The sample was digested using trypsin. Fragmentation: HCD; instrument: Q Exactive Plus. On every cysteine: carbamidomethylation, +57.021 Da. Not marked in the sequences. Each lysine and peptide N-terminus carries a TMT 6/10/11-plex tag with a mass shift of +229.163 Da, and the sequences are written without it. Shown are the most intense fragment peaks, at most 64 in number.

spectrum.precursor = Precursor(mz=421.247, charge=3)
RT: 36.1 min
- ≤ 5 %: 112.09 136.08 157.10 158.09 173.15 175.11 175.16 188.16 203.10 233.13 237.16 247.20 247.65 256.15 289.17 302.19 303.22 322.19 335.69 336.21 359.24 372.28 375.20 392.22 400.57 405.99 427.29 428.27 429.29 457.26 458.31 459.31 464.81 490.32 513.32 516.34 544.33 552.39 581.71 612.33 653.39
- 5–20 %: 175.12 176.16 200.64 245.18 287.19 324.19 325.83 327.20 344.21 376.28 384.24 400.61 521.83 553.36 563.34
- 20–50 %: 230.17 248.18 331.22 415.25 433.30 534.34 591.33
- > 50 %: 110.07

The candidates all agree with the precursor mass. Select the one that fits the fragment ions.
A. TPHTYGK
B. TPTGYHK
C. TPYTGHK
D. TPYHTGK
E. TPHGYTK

D (TPYHTGK).

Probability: 0.99
Annotation: {"110.07": "imm. H", "136.08": "imm. Y", "230.17": "cleaved tag", "303.22": "a_1", "327.20": "y_4-H2O^2", "331.22": "b_1", "336.21": "y_4^2", "376.28": "y_1", "415.25": "prec-H2O^3", "428.27": "b_2", "433.30": "y_2", "457.26": "y_6-H2O^2", "516.34": "y_3-H2O", "534.34": "y_3", "563.34": "a_3", "591.33": "b_3", "653.39": "y_4-H2O"}